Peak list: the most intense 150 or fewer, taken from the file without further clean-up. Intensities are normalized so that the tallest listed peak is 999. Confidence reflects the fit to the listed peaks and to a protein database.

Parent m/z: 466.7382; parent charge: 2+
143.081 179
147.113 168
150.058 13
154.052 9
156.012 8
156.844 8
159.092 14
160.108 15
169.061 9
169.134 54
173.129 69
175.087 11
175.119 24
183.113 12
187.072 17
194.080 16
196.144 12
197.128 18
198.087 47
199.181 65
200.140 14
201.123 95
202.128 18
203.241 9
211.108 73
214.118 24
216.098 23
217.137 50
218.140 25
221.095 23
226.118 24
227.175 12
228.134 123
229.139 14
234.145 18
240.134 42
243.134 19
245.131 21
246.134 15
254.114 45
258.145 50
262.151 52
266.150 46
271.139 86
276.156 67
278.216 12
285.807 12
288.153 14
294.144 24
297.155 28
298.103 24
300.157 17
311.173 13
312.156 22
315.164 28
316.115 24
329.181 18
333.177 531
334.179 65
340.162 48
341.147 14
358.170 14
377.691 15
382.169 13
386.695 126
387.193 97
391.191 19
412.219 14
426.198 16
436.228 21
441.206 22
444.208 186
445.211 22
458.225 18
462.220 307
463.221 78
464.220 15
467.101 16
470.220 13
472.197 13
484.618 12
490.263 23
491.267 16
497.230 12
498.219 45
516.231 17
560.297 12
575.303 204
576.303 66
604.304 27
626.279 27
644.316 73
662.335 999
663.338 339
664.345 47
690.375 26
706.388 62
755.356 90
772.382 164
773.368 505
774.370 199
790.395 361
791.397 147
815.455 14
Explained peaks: 143.081: b1 | 147.113: y1 | 169.061: int(EG-H2O) | 173.129: int(SL-CO) | 183.113: int(SL-H2O) | 187.072: int(EG) | 198.087: int(QS-H2O) | 201.123: int(SL) | 202.128: int(SL) 13C | 216.098: int(QS) | 243.134: int(LE) | 254.114: b2-NH3 | 258.145: y2-H2O | 271.139: b2 | 276.156: y2 | 288.153: y5++ | 298.103: int(EGE-H2O) | 300.157: int(LEG) | 311.173: int(QSL-H2O) | 315.164: y3-H2O | 316.115: int(EGE) | 329.181: int(QSL) | 333.177: y3 | 334.179: y3 13C | 340.162: b3-H2O | 341.147: b3-NH3 | 358.170: b3 | 386.695: y7-H2O++ | 387.193: y7-H2O++ 13C | 444.208: y4-H2O | 445.211: y4-H2O 13C | 458.225: parent-NH3++ | 462.220: y4 | 463.221: y4 13C | 464.220: y4 13C2 | 575.303: y5 | 576.303: y5 13C | 662.335: y6 | 663.338: y6 13C | 664.345: y6 13C2 | 772.382: y7-H2O | 773.368: y7-NH3 | 774.370: y7-NH3 13C | 790.395: y7 | 791.397: y7 13C
Proposed sequence: (+43.01)-VQSLEGEK
Probability correct: 85%
Modifications: carbamylation on the N-terminus | Precursor mass error: +0.8 ppm | Backbone bonds with an ion: 7 of 7 | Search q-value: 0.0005 | Organism: Rattus norvegicus

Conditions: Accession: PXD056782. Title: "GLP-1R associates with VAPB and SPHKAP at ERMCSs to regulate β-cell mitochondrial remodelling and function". Species: Rattus norvegicus. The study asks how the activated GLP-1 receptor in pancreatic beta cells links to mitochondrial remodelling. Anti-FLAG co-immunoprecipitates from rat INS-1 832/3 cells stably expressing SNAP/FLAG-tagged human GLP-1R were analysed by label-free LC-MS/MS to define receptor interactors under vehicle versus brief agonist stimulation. Sample conditions: material: beta cell line (insulinoma cells); extract: anti-FLAG co-immunoprecipitate, on-bead tryptic digest. Proteins were digested with trypsin. Note that the data were acquired on Q Exactive with HCD fragmentation.